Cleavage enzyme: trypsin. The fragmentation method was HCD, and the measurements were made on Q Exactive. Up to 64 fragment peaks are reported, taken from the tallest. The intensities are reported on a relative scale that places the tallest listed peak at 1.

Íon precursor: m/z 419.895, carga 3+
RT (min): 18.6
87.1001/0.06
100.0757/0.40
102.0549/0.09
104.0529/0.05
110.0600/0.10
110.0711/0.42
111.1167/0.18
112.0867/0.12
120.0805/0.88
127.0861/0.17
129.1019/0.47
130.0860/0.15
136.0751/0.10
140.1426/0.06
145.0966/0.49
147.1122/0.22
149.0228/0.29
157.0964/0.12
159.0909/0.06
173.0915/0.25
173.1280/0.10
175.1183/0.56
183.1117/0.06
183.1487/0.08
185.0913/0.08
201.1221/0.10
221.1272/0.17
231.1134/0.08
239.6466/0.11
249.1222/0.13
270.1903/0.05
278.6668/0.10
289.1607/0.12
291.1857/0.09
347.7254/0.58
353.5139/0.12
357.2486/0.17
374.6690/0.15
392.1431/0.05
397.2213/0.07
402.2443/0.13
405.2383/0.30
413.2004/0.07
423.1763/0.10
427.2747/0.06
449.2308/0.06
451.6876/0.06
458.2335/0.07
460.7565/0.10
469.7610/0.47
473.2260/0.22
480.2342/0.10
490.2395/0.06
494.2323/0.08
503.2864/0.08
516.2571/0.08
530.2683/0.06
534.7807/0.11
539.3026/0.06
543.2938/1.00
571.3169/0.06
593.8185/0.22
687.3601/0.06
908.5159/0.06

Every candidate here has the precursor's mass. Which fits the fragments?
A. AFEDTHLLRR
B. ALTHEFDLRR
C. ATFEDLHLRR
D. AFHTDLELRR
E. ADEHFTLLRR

C. Matched fragment ions of the b and y series: 3 for A, 2 for B, 8 for C, 2 for D and 2 for E.

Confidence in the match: firm
Peak identities: 102.05: imm. E, 110.07: imm. H, 112.09: imm. R-17, 120.08: imm. F, 145.10: a2, 173.09: b2, 175.12: y1, 221.13: int(TF-28), 231.11: int(TF-18), 249.12: int(TF), 270.19: int(LR), 291.19: y4^2+, 347.73: y5^2+, 392.14: int(FED), 405.24: y6^2+, 427.27: y3-17, 460.76: y7-18^2+, 469.76: y7^2+, 534.78: y8-17^2+, 543.29: y8^2+, 593.82: y9^2+